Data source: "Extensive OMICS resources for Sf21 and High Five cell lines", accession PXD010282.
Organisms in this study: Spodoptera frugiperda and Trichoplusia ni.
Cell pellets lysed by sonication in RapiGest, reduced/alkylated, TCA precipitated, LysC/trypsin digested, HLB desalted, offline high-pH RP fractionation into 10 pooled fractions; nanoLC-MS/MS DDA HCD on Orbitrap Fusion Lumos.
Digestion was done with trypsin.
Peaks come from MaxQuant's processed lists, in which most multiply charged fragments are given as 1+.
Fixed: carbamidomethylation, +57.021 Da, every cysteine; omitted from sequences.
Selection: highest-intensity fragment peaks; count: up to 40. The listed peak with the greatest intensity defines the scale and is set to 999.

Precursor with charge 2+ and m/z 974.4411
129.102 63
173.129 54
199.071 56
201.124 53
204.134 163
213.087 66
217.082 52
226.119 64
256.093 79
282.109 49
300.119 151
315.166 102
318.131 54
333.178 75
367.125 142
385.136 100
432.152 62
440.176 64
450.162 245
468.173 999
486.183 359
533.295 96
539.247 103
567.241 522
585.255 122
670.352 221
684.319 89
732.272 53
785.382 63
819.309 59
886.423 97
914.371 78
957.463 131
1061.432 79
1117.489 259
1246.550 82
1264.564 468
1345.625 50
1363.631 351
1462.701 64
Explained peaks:
204.134 y2 +GK
333.178 y3 +E
533.295 y5 +SI
670.352 y6 +H
785.382 y7 +D
886.423 y8 +T
957.463 y9 +A
1117.489 y10 +C
1264.564 y11 +F
1363.631 y12 +V
1462.701 y13 +V
256.093 b3 +(-17.03)-QGS
385.136 b4 +E
486.183 b5 +T
585.255 b6 +V
684.319 b7 +V
129.102 y1-H2O
315.166 y3-H2O
1246.550 y11-H2O
1345.625 y12-H2O
367.125 b4-H2O
468.173 b5-H2O
567.241 b6-H2O
173.129 int. TV-CO
199.071 int. SE-H2O
201.124 int. TV
217.082 int. SE
300.119 int. SET-H2O
318.131 int. SET
First choice: (-17.03)-QGSETVVFCATDHSIEGK [confident, 99%]
Modifications: cyclisation to pyroglutamate on the N-terminus; Molecular formula: C82H126N22O31S; Cleavages seen: 13 of 17; Measured neutral mass: 1946.868 Da